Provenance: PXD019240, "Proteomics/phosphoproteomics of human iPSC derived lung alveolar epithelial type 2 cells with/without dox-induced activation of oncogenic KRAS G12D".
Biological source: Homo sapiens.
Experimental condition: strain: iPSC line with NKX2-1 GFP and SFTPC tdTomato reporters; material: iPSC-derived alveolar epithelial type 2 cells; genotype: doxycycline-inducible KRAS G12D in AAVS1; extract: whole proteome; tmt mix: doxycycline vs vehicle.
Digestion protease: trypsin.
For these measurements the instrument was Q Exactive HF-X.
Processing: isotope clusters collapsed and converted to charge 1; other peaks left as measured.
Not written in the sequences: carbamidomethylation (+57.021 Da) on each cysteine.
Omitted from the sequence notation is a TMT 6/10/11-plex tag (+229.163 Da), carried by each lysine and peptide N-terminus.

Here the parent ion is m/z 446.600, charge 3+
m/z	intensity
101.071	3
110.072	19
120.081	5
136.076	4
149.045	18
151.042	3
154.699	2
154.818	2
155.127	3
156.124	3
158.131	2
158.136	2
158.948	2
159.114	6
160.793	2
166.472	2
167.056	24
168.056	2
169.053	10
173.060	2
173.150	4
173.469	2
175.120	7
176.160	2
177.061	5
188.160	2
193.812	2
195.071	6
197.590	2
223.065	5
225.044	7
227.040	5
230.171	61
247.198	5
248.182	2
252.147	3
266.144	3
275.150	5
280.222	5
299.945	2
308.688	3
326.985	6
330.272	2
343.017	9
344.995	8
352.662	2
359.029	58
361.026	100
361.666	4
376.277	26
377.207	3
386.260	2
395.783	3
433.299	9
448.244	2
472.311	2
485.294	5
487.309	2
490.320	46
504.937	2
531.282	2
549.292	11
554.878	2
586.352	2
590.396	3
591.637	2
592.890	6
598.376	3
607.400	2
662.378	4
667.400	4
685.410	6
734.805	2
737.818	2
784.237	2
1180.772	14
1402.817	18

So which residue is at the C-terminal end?
Lysine, i.e. K.

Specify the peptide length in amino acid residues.
Peptide length = 9 residues.

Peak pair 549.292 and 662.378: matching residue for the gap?
Observed difference: 113.086. Matching residue: leucine or isoleucine (L/I). Residue mass: 113.084.

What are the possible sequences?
{"M(+15.99)ATLSVGGK": "confident, 99%"}

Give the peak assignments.
230.17 = tag ion; 376.28 = y1; 377.21 = b1; 433.30 = y2; 448.24 = b2; 472.31 = y3-H2O; 485.29 = b3-CH4SO; 490.32 = y3; 531.28 = b3-H2O; 549.29 = b3; 598.38 = b4-CH4SO; 662.38 = b4; 685.41 = b5-CH4SO

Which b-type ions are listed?
b1, b2, b3 and b4.